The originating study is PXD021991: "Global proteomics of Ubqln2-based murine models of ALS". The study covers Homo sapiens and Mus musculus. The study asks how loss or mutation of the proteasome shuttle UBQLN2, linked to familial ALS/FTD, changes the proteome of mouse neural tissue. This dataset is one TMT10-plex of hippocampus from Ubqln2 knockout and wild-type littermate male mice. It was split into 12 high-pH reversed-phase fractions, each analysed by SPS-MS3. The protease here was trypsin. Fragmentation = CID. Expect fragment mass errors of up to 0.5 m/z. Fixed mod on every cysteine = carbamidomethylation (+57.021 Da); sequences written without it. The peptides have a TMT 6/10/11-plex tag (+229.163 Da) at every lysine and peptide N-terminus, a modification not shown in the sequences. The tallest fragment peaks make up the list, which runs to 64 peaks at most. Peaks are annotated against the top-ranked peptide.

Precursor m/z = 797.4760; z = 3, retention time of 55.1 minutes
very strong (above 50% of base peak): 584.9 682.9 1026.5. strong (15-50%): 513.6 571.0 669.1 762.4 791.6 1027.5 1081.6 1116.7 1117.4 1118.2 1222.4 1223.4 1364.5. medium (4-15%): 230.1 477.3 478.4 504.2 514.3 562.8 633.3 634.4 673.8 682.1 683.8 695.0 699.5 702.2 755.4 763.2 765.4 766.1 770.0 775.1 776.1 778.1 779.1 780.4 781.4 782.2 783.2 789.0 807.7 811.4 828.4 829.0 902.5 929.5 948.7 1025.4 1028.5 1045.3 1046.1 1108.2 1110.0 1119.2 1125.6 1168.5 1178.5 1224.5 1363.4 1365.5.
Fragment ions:
- y2 +QK, 504.2
- y6, 929.5
- y7 +P, 1026.5
- y7++, 513.6
- y8 +V, 1125.6
- y9 +P, 1222.4
- y12++ +SHK, 902.5
- b6, 811.4
- b7 +K, 1168.5
- b7++, 584.9
- b8++ +P, 633.3
- b9 +V, 1364.5
- b9++, 682.9
- y10-H2O++, 781.4
- a6, 783.2
- precursor-H2O+++, 791.6
- y7 iso1, 1027.5
- y9 iso1, 1223.4
- b9 iso1, 1365.5
Best match: ATGQSHKPVPPTQVQK
Estimated probability: 0.99
Modified residues: only the fixed ones; Calculated mass: 2389.4050 Da; Precursor error: +0.5 ppm; Bonds covered: 7 of 15; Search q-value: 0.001; Neutral mass: 2389.406 Da